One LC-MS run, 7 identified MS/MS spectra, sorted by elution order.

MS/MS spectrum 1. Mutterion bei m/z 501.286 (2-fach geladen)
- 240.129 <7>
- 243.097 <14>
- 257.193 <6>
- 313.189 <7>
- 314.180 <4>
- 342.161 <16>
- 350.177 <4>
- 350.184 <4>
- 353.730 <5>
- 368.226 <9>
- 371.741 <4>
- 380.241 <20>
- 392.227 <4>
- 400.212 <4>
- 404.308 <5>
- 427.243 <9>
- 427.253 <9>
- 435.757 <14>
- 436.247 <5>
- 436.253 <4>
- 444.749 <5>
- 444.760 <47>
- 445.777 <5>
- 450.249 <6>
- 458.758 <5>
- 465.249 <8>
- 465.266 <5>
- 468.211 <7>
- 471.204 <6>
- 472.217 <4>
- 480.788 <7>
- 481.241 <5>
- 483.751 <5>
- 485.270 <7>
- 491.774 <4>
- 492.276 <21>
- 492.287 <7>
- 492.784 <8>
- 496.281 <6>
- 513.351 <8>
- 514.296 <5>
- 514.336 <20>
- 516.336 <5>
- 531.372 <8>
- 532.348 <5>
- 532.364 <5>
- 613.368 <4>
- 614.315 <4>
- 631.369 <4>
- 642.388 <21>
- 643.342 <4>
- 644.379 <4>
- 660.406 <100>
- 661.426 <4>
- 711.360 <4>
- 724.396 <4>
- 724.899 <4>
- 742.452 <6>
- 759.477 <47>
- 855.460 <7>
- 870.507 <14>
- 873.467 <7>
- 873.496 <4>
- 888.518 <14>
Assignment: [Acetyl]-AEVEQKKK (99%)
Modifications: acetylation on the N-terminus
Monoisotopic mass: 1000.5553 Da
Intensity explained: 62%
Protein match: Small ribosomal subunit protein uS19 (Rps15, P62843)
Protein positions: 2-9
Species: Mus musculus
Stretches of unproven order: Q5-K7
Peaks accounted for: 531.37 y4, 660.41 y5, 759.48 y6, 380.24 y6++, 888.52 y7, 444.76 y7++, 243.10 b2, 342.16 b3, 471.20 b4, 855.46 b7, 513.35 y4-H2O, 514.34 y4-NH3, 642.39 y5-H2O, 742.45 y6-NH3, 870.51 y7-H2O, 435.76 y7-H2O++, 436.25 y7-NH3++, 492.28 parent-H2O++, 485.27 internal VEQK

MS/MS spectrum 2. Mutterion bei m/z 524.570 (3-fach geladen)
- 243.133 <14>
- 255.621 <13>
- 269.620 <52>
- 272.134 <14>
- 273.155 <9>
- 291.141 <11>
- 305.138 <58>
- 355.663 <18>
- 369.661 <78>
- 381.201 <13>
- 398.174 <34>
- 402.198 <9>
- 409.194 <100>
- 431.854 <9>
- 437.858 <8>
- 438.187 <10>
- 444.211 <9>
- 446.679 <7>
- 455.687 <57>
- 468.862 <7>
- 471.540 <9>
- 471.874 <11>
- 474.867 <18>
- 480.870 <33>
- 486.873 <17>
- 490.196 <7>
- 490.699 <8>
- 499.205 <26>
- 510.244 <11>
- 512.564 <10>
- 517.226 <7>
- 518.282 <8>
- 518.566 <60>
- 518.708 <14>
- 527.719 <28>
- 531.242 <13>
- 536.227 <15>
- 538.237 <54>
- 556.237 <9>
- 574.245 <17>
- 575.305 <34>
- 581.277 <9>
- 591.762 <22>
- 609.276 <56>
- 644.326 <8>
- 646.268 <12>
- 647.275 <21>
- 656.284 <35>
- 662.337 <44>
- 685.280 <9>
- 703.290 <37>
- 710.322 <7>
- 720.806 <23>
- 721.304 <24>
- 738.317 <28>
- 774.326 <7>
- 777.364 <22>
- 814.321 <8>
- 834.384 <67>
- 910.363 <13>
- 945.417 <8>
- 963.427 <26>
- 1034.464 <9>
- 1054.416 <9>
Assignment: RDHEAEGDSGKEEL (99%)
Modifications: none
Monoisotopic mass: 1570.6859 Da
Intensity explained: 79%
Protein match: Endoplasmic reticulum resident protein 27 (Erp27, Q9D8U3)
Protein positions: 259-272
Species: Mus musculus
Stretches of unproven order: R1-D2
Peaks accounted for: 518.28 y4, 575.31 y5, 662.34 y6, 777.36 y7, 834.38 y8, 963.43 y9, 1034.46 y10, 272.13 b2, 409.19 b3, 538.24 b4, 269.62 b4++, 609.28 b5, 305.14 b5++, 738.32 b6, 369.66 b6++, 398.17 b7++, 910.36 b8, 455.69 b8++, 499.21 b9++, 1054.42 b10, 527.72 b10++, 591.76 b11++, 656.28 b12++, 720.81 b13++, 243.13 y2-H2O, 644.33 y6-H2O, 945.42 y9-H2O, 446.68 b8-H2O++, 490.20 b9-H2O++, 518.71 b10-H2O++, 647.28 b12-H2O++, 381.20 a3, 510.24 a4, 581.28 a5, 710.32 a6, 518.57 parent-H2O+++, 273.16 internal SGK, 402.20 internal SGKE, 444.21 internal GKEE, 490.70 b9-H2O++ isotope, 721.30 b13++ isotope

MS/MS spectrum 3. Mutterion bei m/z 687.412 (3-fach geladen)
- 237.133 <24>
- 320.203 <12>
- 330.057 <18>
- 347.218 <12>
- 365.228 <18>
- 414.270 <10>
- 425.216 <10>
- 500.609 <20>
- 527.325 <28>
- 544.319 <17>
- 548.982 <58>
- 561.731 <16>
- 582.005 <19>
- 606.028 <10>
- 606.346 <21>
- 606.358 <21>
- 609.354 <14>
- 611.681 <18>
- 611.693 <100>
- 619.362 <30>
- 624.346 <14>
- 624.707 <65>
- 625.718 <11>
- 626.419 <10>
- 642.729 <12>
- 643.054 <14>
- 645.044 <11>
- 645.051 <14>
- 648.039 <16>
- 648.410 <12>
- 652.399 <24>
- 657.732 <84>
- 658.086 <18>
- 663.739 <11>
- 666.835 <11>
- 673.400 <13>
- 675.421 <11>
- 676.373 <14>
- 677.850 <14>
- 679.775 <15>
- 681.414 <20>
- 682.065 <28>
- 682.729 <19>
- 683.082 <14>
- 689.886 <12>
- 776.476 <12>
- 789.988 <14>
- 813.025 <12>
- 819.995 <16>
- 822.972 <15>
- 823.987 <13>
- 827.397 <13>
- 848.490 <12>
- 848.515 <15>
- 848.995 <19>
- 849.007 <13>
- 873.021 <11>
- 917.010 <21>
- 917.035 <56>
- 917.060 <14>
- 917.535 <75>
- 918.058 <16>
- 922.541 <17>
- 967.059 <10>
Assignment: KVHGSLARAGKVRGQTPKVA (90%)
Modifications: none
Monoisotopic mass: 2059.2127 Da
Intensity explained: 32%
Protein match: Ubiquitin-like FUBI-ribosomal protein eS30 fusion protein (Fau, P62862)
Protein positions: 75-94
Species: Mus musculus
Stretches of unproven order: K1-V2, L6-R8, A9-T16, P17-A20
Peaks accounted for: 414.27 y4, 606.36 y12++, 776.48 y15++, 820.00 y16++, 848.49 y17++, 917.04 y18++, 611.69 y18+++, 365.23 b3, 823.99 b16++, 675.42 y13-H2O++, 347.22 b3-H2O, 676.37 b7-NH3, 544.32 b11-H2O++, 681.41 parent-H2O+++, 849.00 y17++ isotope, 917.54 y18++ isotope

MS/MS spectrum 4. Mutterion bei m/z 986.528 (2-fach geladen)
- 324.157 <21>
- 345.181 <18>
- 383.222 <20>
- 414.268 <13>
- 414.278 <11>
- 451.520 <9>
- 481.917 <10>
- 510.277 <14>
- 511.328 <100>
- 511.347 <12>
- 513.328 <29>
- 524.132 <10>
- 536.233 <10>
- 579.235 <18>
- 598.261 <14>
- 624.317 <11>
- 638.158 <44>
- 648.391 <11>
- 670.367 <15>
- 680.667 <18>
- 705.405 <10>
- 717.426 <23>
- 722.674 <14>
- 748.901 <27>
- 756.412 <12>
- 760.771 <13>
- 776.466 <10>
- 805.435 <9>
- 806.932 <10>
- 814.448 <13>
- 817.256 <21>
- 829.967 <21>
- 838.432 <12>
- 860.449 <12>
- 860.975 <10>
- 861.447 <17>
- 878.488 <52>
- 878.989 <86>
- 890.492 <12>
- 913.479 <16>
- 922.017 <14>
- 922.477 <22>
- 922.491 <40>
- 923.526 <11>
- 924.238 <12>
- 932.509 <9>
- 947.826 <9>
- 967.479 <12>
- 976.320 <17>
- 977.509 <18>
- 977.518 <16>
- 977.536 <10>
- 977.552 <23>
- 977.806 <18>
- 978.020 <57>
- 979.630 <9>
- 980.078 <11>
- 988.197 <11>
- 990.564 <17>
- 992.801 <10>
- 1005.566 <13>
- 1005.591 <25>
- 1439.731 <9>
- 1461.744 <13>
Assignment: [Acetyl]-SSPPEGKLETKAGHPPAVK (99%)
Modifications: acetylation on the N-terminus
Monoisotopic mass: 1971.0425 Da
Intensity explained: 41%
Protein match: Death-associated protein 1 (Dap, Q91XC8)
Protein positions: 2-20
Species: Mus musculus
Stretches of unproven order: P4-L8, T10-A12, P16-V18
Peaks accounted for: 414.27 y4, 511.33 y5, 648.39 y6, 705.41 y7, 1005.59 y10, 829.97 y16++, 878.49 y17++, 922.02 y18++, 838.43 b8, 967.48 b9, 1461.74 b14, 913.48 b18++, 579.24 b6-H2O, 977.52 parent-H2O++, 978.02 parent-NH3++, 324.16 internal PPE, 878.99 y17++ isotope

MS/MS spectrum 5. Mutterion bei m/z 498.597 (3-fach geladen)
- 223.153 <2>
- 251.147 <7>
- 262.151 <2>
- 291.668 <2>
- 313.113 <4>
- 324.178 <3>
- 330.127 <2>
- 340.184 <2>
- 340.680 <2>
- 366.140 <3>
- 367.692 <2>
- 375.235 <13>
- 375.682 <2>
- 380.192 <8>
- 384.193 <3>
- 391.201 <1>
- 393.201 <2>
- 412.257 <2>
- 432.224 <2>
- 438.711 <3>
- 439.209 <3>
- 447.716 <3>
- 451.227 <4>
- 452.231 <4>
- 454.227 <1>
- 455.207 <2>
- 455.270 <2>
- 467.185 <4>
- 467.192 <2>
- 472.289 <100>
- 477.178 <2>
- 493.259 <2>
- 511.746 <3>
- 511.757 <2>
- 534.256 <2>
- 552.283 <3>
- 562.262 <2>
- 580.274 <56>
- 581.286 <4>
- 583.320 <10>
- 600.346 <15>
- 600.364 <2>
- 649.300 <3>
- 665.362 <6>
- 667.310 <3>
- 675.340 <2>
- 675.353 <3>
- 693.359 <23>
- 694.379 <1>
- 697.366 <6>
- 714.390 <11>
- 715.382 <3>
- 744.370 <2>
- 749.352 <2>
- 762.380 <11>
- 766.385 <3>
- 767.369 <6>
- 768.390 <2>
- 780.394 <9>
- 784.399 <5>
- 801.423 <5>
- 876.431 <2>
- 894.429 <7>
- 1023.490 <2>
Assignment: IHEAEISNQPLSR (99%)
Modifications: none
Monoisotopic mass: 1492.7634 Da
Intensity explained: 80%
Protein match: CUB and zona pellucida-like domain-containing protein 1 (Cuzd1, P70412)
Protein positions: 556-568
Species: Mus musculus
Stretches of unproven order: I1-H2, S12-R13
Peaks accounted for: 262.15 y2, 375.24 y3, 472.29 y4, 600.35 y5, 714.39 y6, 801.42 y7, 251.15 b2, 380.19 b3, 451.23 b4, 580.27 b5, 693.36 b6, 780.39 b7, 894.43 b8, 447.72 b8++, 511.75 b9++, 455.27 y4-NH3, 583.32 y5-NH3, 291.67 y5-H2O++, 697.37 y6-NH3, 784.40 y7-NH3, 562.26 b5-H2O, 675.34 b6-H2O, 762.38 b7-H2O, 876.43 b8-H2O, 438.71 b8-H2O++, 439.21 b8-NH3++, 223.15 a2, 665.36 a6, 330.13 internal EAE, 467.19 internal HEAE

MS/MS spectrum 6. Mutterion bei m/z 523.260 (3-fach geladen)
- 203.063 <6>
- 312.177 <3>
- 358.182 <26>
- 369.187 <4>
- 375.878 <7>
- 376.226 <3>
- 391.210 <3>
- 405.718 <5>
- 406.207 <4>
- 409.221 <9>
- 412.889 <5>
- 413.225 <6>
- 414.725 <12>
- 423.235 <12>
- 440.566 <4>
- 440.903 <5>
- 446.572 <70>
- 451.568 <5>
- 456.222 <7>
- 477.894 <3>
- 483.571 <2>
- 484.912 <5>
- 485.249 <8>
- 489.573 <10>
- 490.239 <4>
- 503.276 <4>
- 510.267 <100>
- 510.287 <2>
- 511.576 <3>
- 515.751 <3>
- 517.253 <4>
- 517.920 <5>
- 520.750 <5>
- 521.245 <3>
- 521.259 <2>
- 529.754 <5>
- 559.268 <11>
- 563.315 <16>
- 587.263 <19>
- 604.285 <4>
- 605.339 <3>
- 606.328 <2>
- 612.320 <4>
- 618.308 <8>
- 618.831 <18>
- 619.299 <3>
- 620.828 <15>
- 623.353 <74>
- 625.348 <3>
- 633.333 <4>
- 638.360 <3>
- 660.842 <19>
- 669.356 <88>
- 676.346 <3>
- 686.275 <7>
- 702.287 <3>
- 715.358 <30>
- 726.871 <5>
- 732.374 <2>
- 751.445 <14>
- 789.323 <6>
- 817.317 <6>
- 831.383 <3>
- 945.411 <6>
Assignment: DDPDRSMKLSFRT (99%)
Modifications: none
Monoisotopic mass: 1566.7460 Da
Intensity explained: 75%
Protein match: Chromogranin-A (Chga, P26339)
Protein positions: 378-390
Species: Mus musculus
Stretches of unproven order: R5-S6, F11-T13
Peaks accounted for: 423.24 y3, 510.27 y4, 623.35 y5, 312.18 y5++, 751.45 y6, 376.23 y6++, 563.32 y9++, 620.83 y10++, 669.36 y11++, 446.57 y11+++, 726.87 y12++, 484.91 y12+++, 686.28 b6, 817.32 b7, 945.41 b8, 529.75 b9++, 406.21 y3-NH3, 605.34 y5-H2O, 606.33 y5-NH3, 612.32 y10-NH3++, 660.84 y11-NH3++, 520.75 b9-H2O++, 521.25 b9-NH3++, 203.06 a2, 789.32 a7, 517.25 parent-H2O+++, 369.19 internal PDR, 391.21 internal SFR, 456.22 internal PDRS, 503.28 internal RSMK, 587.26 internal PDRSM, 715.36 internal PDRSMK, 485.25 y12+++ isotope

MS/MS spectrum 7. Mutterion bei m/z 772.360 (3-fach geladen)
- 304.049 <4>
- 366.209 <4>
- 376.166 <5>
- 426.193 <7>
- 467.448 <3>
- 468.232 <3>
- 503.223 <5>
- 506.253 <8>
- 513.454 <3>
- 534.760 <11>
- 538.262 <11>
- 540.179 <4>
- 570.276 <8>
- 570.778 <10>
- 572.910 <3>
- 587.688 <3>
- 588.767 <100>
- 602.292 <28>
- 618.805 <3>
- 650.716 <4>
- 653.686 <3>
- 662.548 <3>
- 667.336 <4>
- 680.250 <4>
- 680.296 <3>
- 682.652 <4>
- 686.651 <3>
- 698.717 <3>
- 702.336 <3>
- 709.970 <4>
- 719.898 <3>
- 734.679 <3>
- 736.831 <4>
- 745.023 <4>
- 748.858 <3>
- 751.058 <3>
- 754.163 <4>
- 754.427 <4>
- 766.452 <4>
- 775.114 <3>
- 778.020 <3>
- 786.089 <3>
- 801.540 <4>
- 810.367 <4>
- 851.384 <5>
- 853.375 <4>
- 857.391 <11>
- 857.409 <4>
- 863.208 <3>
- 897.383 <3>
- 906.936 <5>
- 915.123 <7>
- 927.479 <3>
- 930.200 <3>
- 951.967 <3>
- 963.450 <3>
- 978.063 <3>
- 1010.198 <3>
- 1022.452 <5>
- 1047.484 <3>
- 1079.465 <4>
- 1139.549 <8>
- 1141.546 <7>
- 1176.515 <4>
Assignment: NPYQVPSGPAGAPPMPGGPHSYH (90%)
Modifications: none
Monoisotopic mass: 2314.0589 Da
Intensity explained: 45%
Protein match: MAPK-interacting and spindle-stabilizing protein-like (Mapk1ip1l, Q8BH93)
Protein positions: 220-242
Species: Mus musculus
Stretches of unproven order: N1-Q4, P6-G8, P9-A12, P14-M15, P16-H23
Peaks accounted for: 851.38 y8, 426.19 y8++, 1079.47 y10, 1176.52 y11, 588.77 y11++, 736.83 y15++, 857.39 y18++, 906.94 y19++, 503.22 b4, 602.29 b5, 1139.55 b12

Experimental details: The sample comes from Mus musculus. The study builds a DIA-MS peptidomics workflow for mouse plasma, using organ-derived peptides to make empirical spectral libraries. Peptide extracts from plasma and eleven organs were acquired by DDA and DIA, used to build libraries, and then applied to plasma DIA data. Recorded for this sample: material: pancreas; extract: endogenous peptide extract. No digest: the peptides were measured without adding a protease. The experiment used timsTOF HT as its mass spectrometer.